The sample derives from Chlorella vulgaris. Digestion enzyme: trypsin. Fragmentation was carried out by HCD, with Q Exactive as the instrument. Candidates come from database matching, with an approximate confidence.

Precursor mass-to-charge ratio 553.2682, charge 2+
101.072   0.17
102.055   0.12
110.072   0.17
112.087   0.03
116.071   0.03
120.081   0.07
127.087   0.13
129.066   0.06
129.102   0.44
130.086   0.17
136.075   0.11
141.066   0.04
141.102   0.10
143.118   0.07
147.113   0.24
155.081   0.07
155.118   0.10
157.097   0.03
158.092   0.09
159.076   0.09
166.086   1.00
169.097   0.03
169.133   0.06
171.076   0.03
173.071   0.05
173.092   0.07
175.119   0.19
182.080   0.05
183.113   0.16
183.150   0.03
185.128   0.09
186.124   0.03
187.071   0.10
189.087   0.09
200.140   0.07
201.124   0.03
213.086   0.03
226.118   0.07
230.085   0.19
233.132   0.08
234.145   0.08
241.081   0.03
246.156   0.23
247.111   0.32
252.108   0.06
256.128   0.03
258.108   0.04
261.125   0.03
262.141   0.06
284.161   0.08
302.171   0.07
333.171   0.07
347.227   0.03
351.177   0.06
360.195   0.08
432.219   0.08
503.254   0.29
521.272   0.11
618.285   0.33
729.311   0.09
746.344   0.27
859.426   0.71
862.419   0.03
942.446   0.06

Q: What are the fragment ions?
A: 175.119 [y1], 246.156 [y2], 432.219 [y4], 503.254 [y5], 618.285 [y6], 746.344 [y7], 859.426 [y8], 247.111 [b2], 360.195 [b3], 158.092 [y1-NH3], 729.311 [y7-NH3], 183.113 [b2-CH4SO], 521.272 [precursor-CH4SO^2+], 258.108 [internal AGE], 101.072 [Q immonium], 102.055 [E immonium], 112.087 [R-NH3 immonium]

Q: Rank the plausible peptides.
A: VM[Oxidation]LQDAGEAR
Probability correct: 99%

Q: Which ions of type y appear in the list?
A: y1, y2, y4, y5, y6, y7 and y8.

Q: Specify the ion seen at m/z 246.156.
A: m/z 246.156 corresponds to y2, i.e. the last 2 residues (AR), charge 1+.